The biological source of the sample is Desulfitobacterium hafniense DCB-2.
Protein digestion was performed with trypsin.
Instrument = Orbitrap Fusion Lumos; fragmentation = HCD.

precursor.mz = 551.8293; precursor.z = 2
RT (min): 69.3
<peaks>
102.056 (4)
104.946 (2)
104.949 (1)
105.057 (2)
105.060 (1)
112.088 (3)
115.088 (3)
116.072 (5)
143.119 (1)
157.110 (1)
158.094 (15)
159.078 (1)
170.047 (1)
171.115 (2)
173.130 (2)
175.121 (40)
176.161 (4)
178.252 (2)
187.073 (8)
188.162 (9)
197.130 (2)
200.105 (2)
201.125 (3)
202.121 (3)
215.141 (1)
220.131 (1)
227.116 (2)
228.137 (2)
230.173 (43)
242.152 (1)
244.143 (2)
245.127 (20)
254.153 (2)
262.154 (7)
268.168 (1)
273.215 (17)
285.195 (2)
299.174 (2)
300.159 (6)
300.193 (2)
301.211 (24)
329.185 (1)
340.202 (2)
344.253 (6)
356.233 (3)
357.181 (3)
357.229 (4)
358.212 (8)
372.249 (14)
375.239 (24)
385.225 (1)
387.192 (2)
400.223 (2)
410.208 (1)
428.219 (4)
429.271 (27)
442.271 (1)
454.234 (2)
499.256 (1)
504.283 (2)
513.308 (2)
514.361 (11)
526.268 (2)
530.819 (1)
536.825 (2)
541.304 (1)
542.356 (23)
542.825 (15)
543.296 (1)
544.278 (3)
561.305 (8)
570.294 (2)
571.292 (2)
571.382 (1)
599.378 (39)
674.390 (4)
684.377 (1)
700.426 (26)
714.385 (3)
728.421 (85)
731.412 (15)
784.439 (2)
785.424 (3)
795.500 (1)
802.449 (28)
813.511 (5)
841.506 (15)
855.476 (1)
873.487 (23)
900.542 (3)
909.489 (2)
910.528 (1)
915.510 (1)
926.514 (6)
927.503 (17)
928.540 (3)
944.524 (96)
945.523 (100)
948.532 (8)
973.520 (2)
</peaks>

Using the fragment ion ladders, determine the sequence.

Neutral precursor mass: 1101.644 Da, from m/z 551.8293 at charge 2+.

The y ladder begins at 19.018 (water plus a proton) and is read from the C-terminus:
y1 175.121: +156.103 = R
y2 262.154: +87.033 = S
y3 375.239: +113.085 = L/I
y4 504.283: +129.044 = E
y5 561.305: +57.022 = G
y6 674.390: +113.085 = L/I
y7 731.412: +57.022 = G
y8 802.449: +71.037 = A
From: last y ion; to: whole peptide (MH+); difference: 300.20 = A with the terminal +229.16

Stepping through the b ions from the N-terminus, beginning from a proton (1.007):
b1 301.211: +300.204 = A with the terminal +229.16
b2 372.249: +71.038 = A
b3 429.271: +57.022 = G
b4 542.356: +113.085 = L/I
b5 599.378: +57.022 = G
b6 728.421: +129.043 = E
b7 841.506: +113.085 = L/I
b8 928.540: +87.034 = S
The whole peptide (MH+ - H2O) lies 156.10 above the last b ion, matching R

For the matched peptide, [TMT6plex]-AAGLGELSR, the calculated mass is 1101.635 Da. Note that the steps do not separate L from I.

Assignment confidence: 99%
Annotated peaks:
175.121  y1
262.154  y2
375.239  y3
504.283  y4
561.305  y5
674.390  y6
731.412  y7
802.449  y8
301.211  b1
372.249  b2
429.271  b3
542.356  b4
599.378  b5
728.421  b6
841.506  b7
928.540  b8
157.110  y1-H2O
158.094  y1-NH3
244.143  y2-H2O
245.127  y2-NH3
357.229  y3-H2O
358.212  y3-NH3
543.296  y5-H2O
544.278  y5-NH3
329.185  y6-NH3^2
714.385  y7-NH3
784.439  y8-H2O
785.424  y8-NH3
910.528  b8-H2O
273.215  a1
344.253  a2
514.361  a4
571.382  a5
700.426  a6
813.511  a7
900.542  a8
542.825  p-H2O^2
143.119  internal GL-CO
159.078  internal GE-CO
171.115  internal GL
173.130  internal LS-CO
187.073  internal GE
201.125  internal LS
228.137  internal GLG
242.152  internal AGL
299.174  internal AGLG
300.159  internal LGE
357.181  internal GLGE
387.192  internal GELS
102.056  imm(E)
112.088  imm(R-NH3)
230.173  whole tag